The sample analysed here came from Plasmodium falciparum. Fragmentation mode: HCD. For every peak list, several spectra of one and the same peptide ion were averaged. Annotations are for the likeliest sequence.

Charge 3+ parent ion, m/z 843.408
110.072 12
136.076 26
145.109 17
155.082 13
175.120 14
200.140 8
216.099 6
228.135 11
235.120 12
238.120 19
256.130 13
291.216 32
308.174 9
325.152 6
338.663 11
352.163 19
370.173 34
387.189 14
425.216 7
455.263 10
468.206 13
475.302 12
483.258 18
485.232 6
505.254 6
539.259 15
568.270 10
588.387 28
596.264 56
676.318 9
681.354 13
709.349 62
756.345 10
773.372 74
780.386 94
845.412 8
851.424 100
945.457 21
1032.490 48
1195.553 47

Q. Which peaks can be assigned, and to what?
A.
110.072  immonium H
136.076  immonium Y
145.109  tag ion
155.082  int. PG
175.120  y1
200.140  int. NI-CO
216.099  int. TN
228.135  int. NI
235.120  int. PH
238.120  int. PGT-H2O
256.130  int. PGT
308.174  b1
338.663  y5²⁺
370.173  int. PGTN
387.189  y6²⁺
425.216  y3
468.206  b2
483.258  int. PGTNI
539.259  y4
568.270  a3
596.264  b3
676.318  y5
681.354  a4
709.349  b4
756.345  y6-NH3
773.372  y6
780.386  b5
851.424  b6
945.457  y8
1032.490  y9
1195.553  y10

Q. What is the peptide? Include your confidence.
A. (+144.10)-YC(+57.02)QLAAPGTNIYSTAPHNSYR
Match confidence: confident

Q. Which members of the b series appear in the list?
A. b1, b2, b3, b4, b5 and b6.

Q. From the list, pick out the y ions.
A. y1, y3, y4, y5, y6, y8, y9 and y10.